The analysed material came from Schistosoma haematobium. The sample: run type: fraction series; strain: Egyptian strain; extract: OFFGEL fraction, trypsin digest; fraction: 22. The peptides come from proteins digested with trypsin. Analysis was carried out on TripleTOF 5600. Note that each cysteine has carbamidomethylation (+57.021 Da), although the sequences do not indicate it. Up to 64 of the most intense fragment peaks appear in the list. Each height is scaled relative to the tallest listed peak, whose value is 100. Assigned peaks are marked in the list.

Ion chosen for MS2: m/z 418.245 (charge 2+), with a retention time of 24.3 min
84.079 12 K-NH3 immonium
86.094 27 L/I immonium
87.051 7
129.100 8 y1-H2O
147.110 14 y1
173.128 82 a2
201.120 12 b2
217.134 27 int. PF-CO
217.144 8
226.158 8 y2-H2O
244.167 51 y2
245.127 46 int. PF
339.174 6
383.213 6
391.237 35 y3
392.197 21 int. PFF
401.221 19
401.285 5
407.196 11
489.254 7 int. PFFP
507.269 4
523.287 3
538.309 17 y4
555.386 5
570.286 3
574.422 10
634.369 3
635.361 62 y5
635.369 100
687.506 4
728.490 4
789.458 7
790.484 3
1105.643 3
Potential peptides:
- SLPFFPK | confident, 99%
Monoisotopic mass: 834.4640 Da; Explained intensity: 67%; Bonds covered: 5 of 6; Neutral mass: 834.475 Da